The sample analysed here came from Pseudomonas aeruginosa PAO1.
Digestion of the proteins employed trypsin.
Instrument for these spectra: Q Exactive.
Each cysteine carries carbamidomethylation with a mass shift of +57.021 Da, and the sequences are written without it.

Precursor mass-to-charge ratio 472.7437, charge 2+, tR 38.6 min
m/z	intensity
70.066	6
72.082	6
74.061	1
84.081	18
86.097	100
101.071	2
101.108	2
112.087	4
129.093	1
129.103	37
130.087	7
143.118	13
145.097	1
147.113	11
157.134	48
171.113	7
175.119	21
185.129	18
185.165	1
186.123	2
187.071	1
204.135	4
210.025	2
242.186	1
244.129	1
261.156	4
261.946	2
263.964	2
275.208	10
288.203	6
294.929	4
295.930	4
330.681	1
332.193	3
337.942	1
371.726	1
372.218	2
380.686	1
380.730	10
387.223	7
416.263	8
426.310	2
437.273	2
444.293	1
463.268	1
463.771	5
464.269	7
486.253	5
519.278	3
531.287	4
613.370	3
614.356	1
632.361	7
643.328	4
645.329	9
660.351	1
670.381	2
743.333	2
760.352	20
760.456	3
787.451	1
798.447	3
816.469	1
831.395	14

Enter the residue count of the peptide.
Length: 8 residues.

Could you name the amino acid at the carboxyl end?
R, that is, arginine.

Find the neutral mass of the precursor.
It comes to 943.473 Da, via (m/z − 1.00728) × 2.

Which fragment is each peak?
86.097 -> imm(L/I) | 101.071 -> imm(Q) | 112.087 -> imm(R-NH3) | 157.134 -> a2 | 175.119 -> y1 | 185.129 -> b2 | 187.071 -> internal AD | 288.203 -> y2 | 380.686 -> y6^2 | 416.263 -> y3 | 531.287 -> y4 | 645.329 -> y5 | 743.333 -> y6-NH3 | 760.352 -> y6 | 831.395 -> y7

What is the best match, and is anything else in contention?
LADNDQLR
Match confidence: almost certain

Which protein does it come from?
C4-dicarboxylate ABC transporter substrate-binding protein (PA3848, Q9HXF8), residues 212 to 219.

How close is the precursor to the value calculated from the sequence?
The m/z should be 472.7434 in theory, so the error is +0.6 ppm.